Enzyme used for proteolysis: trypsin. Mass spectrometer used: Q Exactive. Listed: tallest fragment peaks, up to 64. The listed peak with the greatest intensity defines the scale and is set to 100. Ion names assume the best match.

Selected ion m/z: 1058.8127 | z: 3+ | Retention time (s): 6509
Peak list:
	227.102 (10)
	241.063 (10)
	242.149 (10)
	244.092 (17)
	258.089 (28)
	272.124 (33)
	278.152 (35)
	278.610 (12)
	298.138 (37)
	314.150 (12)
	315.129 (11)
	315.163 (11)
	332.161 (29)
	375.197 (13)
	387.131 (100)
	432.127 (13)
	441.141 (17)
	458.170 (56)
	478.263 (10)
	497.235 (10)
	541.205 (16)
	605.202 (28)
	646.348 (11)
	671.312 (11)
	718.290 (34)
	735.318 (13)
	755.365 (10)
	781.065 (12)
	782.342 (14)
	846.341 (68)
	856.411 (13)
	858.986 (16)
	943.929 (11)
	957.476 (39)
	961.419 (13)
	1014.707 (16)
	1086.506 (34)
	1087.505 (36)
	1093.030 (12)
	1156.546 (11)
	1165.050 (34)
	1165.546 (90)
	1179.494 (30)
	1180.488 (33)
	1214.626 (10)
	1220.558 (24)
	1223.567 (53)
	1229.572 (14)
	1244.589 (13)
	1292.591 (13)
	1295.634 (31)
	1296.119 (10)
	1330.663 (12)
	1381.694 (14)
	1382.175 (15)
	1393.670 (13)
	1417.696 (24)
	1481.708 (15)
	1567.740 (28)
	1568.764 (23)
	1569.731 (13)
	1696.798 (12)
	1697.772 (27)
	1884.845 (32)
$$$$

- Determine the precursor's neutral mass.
  Neutral mass = 3 × (m/z − 1.00728) = 3173.416 Da.

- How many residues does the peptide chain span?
  Number of residues: 28.

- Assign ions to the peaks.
  227.102,PE internal
242.149,LQ internal
258.089,b2
278.152,y2
298.138,PEA internal
315.163,NSI internal
332.161,AM(+15.99)L internal
387.131,b3
458.170,b4
478.263,y4
541.205,b5-CH4SO
605.202,b5
718.290,b6
755.365,y6
782.342,b7-CH4SO
846.341,b7
856.411,y7
957.476,y8
1086.506,y9
1087.505,y9 13C
1156.546,y21-NH3++
1165.050,y21++
1165.546,y21++ 13C
1220.558,y22-NH3++
1223.567,y10
1393.670,y12
1567.740,y14
1696.798,y15
1884.845,y17

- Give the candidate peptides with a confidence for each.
  C(+57.02)PEAM(+15.99)LQPSFLGMESSGLHETTYNSIMK
P(correct): 0.99

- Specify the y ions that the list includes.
  y2, y4, y6, y7, y8, y9, y10, y12, y14, y15, y17 and y21.